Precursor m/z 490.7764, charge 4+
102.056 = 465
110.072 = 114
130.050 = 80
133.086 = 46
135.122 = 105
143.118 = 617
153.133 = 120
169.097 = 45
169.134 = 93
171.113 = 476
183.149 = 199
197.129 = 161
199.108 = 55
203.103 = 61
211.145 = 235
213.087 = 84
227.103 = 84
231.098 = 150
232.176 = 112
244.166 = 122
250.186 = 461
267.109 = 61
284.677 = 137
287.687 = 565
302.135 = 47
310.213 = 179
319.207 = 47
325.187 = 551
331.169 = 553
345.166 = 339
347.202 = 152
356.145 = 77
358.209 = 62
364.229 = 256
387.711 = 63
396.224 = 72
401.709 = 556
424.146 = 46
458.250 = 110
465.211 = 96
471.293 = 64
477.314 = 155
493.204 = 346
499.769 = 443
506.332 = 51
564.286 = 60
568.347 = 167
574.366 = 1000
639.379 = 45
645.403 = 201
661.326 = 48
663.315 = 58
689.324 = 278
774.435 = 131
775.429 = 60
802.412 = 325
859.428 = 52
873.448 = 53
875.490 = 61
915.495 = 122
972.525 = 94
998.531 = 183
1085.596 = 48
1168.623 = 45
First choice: VAPEEHPVLLTEAPLNPK(+6) (prob. 99%)
Monoisotopic mass: 1959.0773 Da
Error: -0.4 ppm
Intensity explained: 55%
Fragment ions:
- 102.056: imm E
- 110.072: imm H
- 135.122: y1-H2O
- 143.118: a2
- 153.133: y1
- 171.113: b2
- 232.176: y2-H2O
- 250.186: y2
- 287.687: y5(2+)
- 302.135: int TEA
- 310.213: int PVL
- 325.187: int PLN
- 347.202: y3-NH3
- 356.145: int PEE
- 364.229: y3
- 396.224: int APLN
- 477.314: y4
- 493.204: int PEEH
- 574.366: y5
- 645.403: y6
- 663.315: b6
- 689.324: int PEEHPV
- 859.428: b8
- 875.490: y8
- 1085.596: b10

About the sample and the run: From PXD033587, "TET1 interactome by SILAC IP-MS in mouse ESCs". The sample derives from Mus musculus. Experimental condition: material: embryonic stem cells; silac mix: Tet1 FLAG IP (light) vs empty vector IP (heavy). Cleaved with trypsin. MS2 spectra: HCD, acquired on LTQ Orbitrap Velos.